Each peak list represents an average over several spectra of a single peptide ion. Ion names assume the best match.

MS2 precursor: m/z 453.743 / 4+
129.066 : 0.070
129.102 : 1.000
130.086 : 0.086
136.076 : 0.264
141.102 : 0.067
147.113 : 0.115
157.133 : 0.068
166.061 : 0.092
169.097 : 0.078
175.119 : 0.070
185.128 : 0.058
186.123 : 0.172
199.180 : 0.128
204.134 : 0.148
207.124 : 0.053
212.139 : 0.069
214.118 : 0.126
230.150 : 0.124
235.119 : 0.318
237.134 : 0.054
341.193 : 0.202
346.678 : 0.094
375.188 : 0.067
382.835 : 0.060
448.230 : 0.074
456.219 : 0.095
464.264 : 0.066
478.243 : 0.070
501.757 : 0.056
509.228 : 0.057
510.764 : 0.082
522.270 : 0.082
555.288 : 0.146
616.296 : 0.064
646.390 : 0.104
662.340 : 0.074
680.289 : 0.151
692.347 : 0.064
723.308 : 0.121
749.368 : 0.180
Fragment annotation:
y1 +K 147.11
y2 +G 204.13
y3 +H 341.19
y4 +D 456.22
y5 +V 555.29
y6 +H 692.35
y6^2+ 346.68
y7 +G 749.37
y7^2+ 375.19
y10^2+ +GTI 510.76
b2 +TK 230.15
b4 +PH 464.26
y1-18 129.10
y1-17 130.09
y2-18 186.12
y10-18^2+ 501.76
b2-18 212.14
Putative peptide: TKPHV(ox)NVGTIGHVDHGK, probability 0.99
PTMs: oxidation on V5 | Chemical formula: C78H126N26O24 | Backbone bonds with an ion: 10 of 16

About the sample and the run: The sample under study is from Escherichia coli. Spectra were acquired by HCD fragmentation.